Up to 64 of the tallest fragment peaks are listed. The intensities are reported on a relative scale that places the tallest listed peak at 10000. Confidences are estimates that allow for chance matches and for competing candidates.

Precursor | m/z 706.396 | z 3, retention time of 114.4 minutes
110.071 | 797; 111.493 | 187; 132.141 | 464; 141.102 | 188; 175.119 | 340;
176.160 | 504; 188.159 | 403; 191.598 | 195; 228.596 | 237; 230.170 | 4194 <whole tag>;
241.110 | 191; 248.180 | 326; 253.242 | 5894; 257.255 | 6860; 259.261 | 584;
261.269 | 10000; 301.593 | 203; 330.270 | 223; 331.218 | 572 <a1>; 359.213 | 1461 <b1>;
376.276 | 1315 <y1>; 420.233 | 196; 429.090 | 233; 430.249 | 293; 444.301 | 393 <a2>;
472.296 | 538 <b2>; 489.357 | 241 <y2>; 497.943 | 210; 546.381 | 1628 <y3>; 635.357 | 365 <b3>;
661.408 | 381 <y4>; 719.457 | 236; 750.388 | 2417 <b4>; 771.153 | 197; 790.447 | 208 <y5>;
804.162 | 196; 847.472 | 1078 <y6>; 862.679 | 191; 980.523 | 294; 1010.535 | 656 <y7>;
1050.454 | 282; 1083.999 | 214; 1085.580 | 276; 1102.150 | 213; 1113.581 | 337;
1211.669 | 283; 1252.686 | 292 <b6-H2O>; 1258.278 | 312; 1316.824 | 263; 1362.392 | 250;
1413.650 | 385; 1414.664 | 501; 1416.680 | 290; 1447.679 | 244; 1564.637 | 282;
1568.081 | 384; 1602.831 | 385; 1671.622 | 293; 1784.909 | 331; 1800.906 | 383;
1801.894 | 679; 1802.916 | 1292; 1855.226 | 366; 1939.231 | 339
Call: (+229.16)-EIYDK(+229.16)YGEDGLK(+229.16)
How sure: very strong, 99%
Modifications: a TMT 6/10/11-plex tag on the N-terminus, a TMT 6/10/11-plex tag on K5 and a TMT 6/10/11-plex tag on K12; Chemical formula: C88[13C]12H156N17[15N]3O29; Calculated mass: 2116.1661 Da; Explained intensity: 29%; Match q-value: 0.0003; Measured neutral mass: 2116.166 Da; Order not fixed by the main ion series: none

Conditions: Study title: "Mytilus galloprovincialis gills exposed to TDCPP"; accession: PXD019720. Derived from Mytilus galloprovincialis. Conditions of this sample: run type: fraction series; material: gills; mixed conditions: control, solvent control (acetone) and TDCPP 10 µg/L at 7 and 28 days; extract: high pH reversed-phase peptide fraction; fraction: fraction 4. Digestion protease: trypsin. Instrument: LTQ Orbitrap Elite.